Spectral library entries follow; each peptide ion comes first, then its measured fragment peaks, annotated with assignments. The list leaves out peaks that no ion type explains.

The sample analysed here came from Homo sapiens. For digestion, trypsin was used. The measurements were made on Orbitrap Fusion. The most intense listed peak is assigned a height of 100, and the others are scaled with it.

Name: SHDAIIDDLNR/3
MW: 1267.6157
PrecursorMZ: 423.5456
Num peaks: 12
110.072 18 Imm-H
158.093 17 y1-NH3
175.119 100 y1
225.098 30 b2
289.162 22 y2
340.127 44 b3
402.249 52 y3
411.164 93 b4
496.255 25 a5
517.276 40 y4
524.250 50 b5
632.303 75 y5
Confidence: confident

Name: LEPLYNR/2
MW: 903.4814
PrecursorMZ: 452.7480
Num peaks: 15
136.076 19 Imm-Y
175.119 17 y1
183.149 30 int PL-CO
211.145 12 int PL
215.139 56 a2
243.135 20 b2
272.135 5 y2-NH3
289.162 5 y2
331.686 27 y5²⁺
435.201 5 y3-NH3
565.313 46 y4
645.348 7 y5-NH3
662.367 100 y5
773.401 4 y6-H2O
791.405 7 y6
Confidence: confident